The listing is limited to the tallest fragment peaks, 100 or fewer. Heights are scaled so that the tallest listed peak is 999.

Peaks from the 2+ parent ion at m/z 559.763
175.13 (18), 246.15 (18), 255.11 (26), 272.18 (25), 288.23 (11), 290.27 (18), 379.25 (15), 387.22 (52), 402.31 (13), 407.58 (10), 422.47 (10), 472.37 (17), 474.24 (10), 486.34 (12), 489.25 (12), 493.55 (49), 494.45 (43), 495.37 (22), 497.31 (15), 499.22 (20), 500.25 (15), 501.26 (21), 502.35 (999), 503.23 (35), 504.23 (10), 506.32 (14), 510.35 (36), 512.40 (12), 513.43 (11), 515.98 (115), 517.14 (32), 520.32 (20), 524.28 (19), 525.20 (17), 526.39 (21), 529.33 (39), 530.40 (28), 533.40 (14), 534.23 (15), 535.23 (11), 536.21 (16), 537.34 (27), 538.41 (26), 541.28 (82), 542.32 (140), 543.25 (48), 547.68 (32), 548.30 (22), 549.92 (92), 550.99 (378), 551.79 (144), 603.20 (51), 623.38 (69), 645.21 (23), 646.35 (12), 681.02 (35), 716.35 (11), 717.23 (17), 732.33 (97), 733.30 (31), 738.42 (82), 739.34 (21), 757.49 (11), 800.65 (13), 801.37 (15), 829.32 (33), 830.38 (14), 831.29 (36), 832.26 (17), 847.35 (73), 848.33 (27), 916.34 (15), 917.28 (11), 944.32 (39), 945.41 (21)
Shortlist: {"DRDSENNLR": 0.99}
PTMs: none | Molecular formula: C42H71N17O19 | Calculated mass: 1117.5112 Da | Backbone bonds with an ion: 7 of 8
Peaks accounted for:
ion	m/z
b2-NH3	255.11
b2	272.18
b3	387.22
y8^2	502.35
prec-H2O^2	550.99
b5	603.20
y5	645.21
y5 isotope	646.35
y6	732.33
y6 isotope	733.30
y7-H2O	829.32
b7	831.29
b7 isotope	832.26
y7	847.35
y7 isotope	848.33
b8	944.32
b8 isotope	945.41

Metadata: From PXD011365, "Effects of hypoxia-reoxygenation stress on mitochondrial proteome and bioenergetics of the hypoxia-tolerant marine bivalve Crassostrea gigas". The sample was obtained from Magallana gigas. Digested with trypsin. The fragment scans are low resolution (about ±0.5 m/z).